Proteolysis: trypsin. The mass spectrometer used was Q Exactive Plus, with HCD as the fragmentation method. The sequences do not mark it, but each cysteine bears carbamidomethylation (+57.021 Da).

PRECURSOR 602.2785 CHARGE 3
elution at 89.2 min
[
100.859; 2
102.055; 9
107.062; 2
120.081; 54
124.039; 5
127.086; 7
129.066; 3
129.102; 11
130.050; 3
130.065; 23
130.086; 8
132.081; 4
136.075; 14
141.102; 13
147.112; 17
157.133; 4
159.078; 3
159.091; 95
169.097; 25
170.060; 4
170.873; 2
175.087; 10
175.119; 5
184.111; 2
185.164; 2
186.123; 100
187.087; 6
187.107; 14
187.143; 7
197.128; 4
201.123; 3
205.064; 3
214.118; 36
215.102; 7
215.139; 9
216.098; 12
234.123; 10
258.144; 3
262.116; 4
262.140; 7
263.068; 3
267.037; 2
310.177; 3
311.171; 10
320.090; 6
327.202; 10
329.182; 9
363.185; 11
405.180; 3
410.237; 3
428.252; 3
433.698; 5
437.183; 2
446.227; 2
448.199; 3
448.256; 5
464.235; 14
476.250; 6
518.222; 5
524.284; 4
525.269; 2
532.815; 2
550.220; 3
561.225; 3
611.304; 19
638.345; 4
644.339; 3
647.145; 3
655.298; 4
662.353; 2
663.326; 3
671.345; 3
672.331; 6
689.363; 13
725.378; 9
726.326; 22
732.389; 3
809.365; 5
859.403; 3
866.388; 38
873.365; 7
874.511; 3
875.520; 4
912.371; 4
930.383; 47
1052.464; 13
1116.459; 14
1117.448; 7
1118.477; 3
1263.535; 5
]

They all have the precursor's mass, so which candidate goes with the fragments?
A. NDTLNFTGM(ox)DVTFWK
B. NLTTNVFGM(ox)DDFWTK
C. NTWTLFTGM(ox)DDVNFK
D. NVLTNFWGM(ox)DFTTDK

Answer D: NVLTNFWGM(ox)DFTTDK.

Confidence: very strong
Peaks accounted for: [(120.081, "imm(F)"), (129.102, "y1-H2O"), (130.086, "y1-NH3"), (147.112, "y1"), (159.091, "imm(W)"), (186.123, "a2"), (187.143, "internal LT-CO"), (197.128, "internal LT-H2O"), (205.064, "internal GM(ox)"), (214.118, "b2"), (215.139, "internal LT"), (216.098, "internal TN"), (234.123, "internal NF-CO"), (262.116, "internal NF"), (262.140, "y2"), (263.068, "internal M(ox)D"), (310.177, "b3-NH3"), (311.171, "internal LTN-H2O"), (320.090, "internal GM(ox)D"), (327.202, "b3"), (329.182, "internal LTN"), (363.185, "y3"), (410.237, "b4-H2O"), (428.252, "b4"), (437.183, "y7^2"), (446.227, "y4-H2O"), (448.199, "internal NFW"), (464.235, "y4"), (476.250, "internal LTNF"), (524.284, "b5-H2O"), (525.269, "b5-NH3"), (550.220, "y9-NH3^2"), (611.304, "y5"), (671.345, "b6-H2O"), (672.331, "b6-NH3"), (689.363, "b6"), (726.326, "y6"), (809.365, "y7-CH4SO"), (866.388, "y8-CH4SO"), (873.365, "y7"), (912.371, "y8-H2O"), (930.383, "y8"), (1052.464, "y9-CH4SO"), (1116.459, "y9"), (1263.535, "y10")]